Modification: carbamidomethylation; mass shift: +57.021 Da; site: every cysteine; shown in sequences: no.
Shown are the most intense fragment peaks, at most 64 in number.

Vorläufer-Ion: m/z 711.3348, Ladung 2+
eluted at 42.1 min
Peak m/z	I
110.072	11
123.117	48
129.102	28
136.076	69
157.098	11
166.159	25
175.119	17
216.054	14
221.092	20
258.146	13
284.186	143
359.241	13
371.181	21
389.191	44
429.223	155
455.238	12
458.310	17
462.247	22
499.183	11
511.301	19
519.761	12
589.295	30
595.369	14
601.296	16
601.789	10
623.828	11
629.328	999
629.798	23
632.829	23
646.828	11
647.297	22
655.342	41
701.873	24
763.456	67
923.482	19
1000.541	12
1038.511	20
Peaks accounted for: 175.119 = y(1) +R | 359.241 = y(3) +LA | 458.310 = y(4) +V | 595.369 = y(5) +H | 763.456 = y(7) +PA | 923.482 = y(8) +C | 462.247 = y(8)(2+) | 1038.511 = y(9) +D | 519.761 = y(9)(2+) | 601.296 = y(10)(2+) +Y | 629.798 = y(11)(2+) +G | 221.092 = b(2) +YG | 499.183 = b(4) +YD | 110.072 = imm(H) | 136.076 = imm(Y)
Best match: YGYDCPAHVLAR - 99%
PTMs: only the fixed ones
Calculated mass: 1420.6558 Da
Precursor mass error: -0.5 ppm
Explained intensity: 17%
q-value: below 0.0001
From protein: Proteasome subunit alpha type (Esi_0188_0013, D7FPB2)
Protein positions: 103-114
Protein's organism: Ectocarpus siliculosus
Neutral mass: 1420.655 Da
Order not fixed by the main ion series: P6-A7, L10-A11

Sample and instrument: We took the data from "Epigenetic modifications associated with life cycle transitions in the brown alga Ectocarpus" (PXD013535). The sample analysed here came from Ectocarpus siliculosus. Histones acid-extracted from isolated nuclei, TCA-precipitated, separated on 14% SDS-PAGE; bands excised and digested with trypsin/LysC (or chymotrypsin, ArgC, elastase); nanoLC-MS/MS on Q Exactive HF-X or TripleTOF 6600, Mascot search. Proteins were proteolysed with trypsin. Tandem mass spectra were obtained on Q Exactive HF-X by means of HCD fragmentation.